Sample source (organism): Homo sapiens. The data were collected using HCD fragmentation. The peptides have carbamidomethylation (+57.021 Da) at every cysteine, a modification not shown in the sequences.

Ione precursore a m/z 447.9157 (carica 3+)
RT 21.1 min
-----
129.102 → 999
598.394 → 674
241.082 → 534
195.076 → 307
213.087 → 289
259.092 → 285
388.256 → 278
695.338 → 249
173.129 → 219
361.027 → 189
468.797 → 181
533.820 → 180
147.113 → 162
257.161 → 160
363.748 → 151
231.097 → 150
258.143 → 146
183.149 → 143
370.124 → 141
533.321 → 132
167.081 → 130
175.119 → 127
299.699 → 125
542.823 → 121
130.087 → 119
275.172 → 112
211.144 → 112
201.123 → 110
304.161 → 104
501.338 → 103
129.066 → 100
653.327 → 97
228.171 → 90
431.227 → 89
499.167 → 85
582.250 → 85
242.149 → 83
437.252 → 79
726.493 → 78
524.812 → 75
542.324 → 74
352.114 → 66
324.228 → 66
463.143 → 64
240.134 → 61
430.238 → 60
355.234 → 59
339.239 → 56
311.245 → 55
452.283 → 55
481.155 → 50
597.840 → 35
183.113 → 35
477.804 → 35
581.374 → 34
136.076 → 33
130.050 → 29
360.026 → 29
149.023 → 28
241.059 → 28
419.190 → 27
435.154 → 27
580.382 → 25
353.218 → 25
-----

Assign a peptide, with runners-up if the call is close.
EEEEVKPILQK - 99%

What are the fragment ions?
129.102 y1-H2O
130.087 y1-NH3
147.113 y1
183.149 internal-PI-CO
211.144 internal-PI
228.171 internal-VK
231.097 a2
241.082 b2-H2O
242.149 internal-LQ
257.161 y2-H2O
258.143 y2-NH3
259.092 b2
275.172 y2
299.699 y5²⁺
324.228 internal-PIL
339.239 internal-KPI
355.234 y6-NH3²⁺
363.748 y6²⁺
370.124 b3-H2O
388.256 y3
468.797 y8-H2O²⁺
477.804 y8²⁺
499.167 b4-H2O
501.338 y4
533.321 y9-H2O²⁺
542.324 y9²⁺
597.840 y10-H2O²⁺
598.394 y5
726.493 y6

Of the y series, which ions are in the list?
y1, y2, y3, y4, y5, y6, y8 and y9.